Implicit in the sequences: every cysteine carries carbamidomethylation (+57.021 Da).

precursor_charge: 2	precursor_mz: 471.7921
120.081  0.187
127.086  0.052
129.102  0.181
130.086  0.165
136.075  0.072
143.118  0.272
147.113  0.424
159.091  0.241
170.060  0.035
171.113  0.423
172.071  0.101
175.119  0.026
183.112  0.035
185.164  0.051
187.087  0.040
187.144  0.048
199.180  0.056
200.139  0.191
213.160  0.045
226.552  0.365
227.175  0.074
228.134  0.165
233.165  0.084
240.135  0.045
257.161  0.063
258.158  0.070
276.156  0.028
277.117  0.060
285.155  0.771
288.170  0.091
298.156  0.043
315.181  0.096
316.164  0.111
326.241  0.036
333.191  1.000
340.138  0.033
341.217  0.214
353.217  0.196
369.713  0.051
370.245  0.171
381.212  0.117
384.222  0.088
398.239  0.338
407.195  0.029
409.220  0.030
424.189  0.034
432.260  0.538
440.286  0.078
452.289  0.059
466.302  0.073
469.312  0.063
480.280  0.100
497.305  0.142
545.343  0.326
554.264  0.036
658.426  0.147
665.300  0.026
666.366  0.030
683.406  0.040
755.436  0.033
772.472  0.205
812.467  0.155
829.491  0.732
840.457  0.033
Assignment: LGNLIVWK (prob. 99%)
Theoretical neutral mass: 941.5698 Da
Explained intensity: 76%
Bond coverage: 7 of 7
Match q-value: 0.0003
Source protein: M42 family peptidase (CBS1_07220, A0AAE5XCM4)
Location: 41-48
Protein's organism: Fervidobacterium changbaicum
Observed mass: 941.570 Da
Order not shown by the fragments: none
Explained peaks: 129.102 is y1-H2O, 130.086 is y1-NH3, 143.118 is a2, 147.113 is y1, 159.091 is immonium W, 171.113 is b2, 172.071 is GN internal, 185.164 is IV-CO internal, 199.180 is LI-CO internal, 200.139 is NL-CO internal, 213.160 is IV internal, 227.175 is LI internal, 228.134 is NL internal, 257.161 is a3, 285.155 is b3, 315.181 is y2-H2O, 316.164 is y2-NH3, 326.241 is LIV internal, 333.191 is y2, 341.217 is NLI internal, 370.245 is a4, 381.212 is b4-NH3, 398.239 is b4, 432.260 is y3, 440.286 is NLIV internal, 545.343 is y4, 658.426 is y5, 755.436 is y6-NH3, 772.472 is y6, 812.467 is y7-NH3, 829.491 is y7

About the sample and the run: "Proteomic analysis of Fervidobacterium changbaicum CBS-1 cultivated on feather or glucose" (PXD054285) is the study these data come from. The sample comes from Fervidobacterium changbaicum. Comparative shotgun proteomics of the thermophilic bacterium Fervidobacterium changbaicum CBS-1 grown anaerobically on chicken feather or glucose as sole carbon source. Cellular proteome and exoproteome were analysed to find enzymes involved in feather keratin degradation. The sample: strain: CBS-1; genome: CP026721. Protease for the digest: trypsin. Instrument | Orbitrap Exploris 480.